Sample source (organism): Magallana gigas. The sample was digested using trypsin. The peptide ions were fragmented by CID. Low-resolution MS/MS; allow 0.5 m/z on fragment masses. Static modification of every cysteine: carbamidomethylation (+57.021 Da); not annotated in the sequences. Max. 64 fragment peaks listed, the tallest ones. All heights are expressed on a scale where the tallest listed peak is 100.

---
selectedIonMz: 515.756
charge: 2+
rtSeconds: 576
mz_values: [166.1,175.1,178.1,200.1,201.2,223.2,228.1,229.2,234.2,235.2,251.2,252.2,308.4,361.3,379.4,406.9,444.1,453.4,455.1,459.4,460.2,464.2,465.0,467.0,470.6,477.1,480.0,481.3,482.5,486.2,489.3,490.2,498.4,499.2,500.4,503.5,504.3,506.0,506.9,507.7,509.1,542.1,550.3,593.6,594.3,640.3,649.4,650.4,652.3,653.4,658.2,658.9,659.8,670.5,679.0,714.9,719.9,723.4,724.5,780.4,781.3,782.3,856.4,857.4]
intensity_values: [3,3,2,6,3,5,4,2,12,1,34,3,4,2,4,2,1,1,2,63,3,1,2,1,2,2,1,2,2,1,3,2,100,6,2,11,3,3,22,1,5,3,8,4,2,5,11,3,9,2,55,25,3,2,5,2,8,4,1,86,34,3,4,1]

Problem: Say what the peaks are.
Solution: [(175.1, "y(1)"), (489.3, "y(4)"), (652.3, "y(5)"), (780.4, "y(7)"), (459.4, "y(8)^2+"), (251.2, "b(2)"), (379.4, "b(4)"), (856.4, "b(8)"), (234.2, "b(2)-NH3"), (223.2, "a(2)"), (506.9, "parent-H2O^2+"), (781.3, "y(7) isotope"), (857.4, "b(8) isotope")]

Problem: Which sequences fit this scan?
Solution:
1) IHGAYQADR: 99%